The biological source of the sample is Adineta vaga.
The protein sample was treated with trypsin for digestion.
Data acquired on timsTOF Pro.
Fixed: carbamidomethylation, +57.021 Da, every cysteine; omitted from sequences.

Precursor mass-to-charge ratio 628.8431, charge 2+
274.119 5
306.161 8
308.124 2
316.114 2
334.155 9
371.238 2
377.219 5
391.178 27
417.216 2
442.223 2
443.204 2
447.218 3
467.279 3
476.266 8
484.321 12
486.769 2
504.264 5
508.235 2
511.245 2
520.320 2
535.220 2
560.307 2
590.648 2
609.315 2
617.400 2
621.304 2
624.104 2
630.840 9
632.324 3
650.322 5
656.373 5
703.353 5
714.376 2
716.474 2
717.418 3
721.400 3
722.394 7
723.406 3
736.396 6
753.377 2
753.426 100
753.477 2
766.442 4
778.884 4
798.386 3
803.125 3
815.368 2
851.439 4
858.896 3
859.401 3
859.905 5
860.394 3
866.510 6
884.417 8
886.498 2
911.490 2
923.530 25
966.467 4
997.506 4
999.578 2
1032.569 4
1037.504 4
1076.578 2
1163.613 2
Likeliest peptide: FWGIPGDIPVR (confidence 0.95)
Elemental formula: C61H89N15O14 | Calculated mass: 1255.6713 Da | Precursor mass error: +0.2 ppm | Share of listed intensity explained: 58% | Bonds covered: 6 of 10 | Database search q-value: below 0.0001 | Order taken from the database: F1-W2, G6-D7, P9-R11
Peak labels: a2 = 306.161 | b2 = 334.155 | y3 = 371.238 | y7++ = 377.219 | b3 = 391.178 | a4 = 476.266 | y4 = 484.321 | b4 = 504.264 | y6 = 656.373 | y7-NH3 = 736.396 | y7 = 753.426 | y8 = 866.510 | y9 = 923.530